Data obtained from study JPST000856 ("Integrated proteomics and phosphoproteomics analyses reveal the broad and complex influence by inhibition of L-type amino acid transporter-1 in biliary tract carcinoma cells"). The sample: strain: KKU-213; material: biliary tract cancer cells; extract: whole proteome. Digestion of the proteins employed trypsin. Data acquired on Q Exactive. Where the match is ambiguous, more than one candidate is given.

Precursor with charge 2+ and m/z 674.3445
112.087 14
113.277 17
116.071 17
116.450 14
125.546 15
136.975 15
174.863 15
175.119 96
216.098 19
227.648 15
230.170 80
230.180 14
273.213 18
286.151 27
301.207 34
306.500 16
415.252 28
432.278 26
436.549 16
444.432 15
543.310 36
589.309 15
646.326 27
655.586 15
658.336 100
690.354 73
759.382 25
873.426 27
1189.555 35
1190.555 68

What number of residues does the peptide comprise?
Residues: 10.

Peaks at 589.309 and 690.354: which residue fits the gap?
The gap comes to 101.045. The residue that fits is threonine (T), residue mass 101.048.

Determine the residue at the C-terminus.
It is arginine (R).

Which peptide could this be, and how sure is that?
[TMT6plex]-ANQDTNTAQR (prob. 99%)

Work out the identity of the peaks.
112.087 [immonium R-NH3], 175.119 [y1], 216.098 [int. TN], 230.170 [tag ion], 273.213 [a1], 286.151 [y2-NH3], 301.207 [b1], 415.252 [b2], 543.310 [b3], 589.309 [y5], 658.336 [b4], 690.354 [y6], 759.382 [b5], 873.426 [b6]

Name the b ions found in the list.
b1, b2, b3, b4, b5 and b6.

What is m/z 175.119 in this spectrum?
The peak at m/z 175.119 comes from y1, that is, the last residue (R), charge 1+.

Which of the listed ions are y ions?
y1, y5 and y6.

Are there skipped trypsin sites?
No missed sites.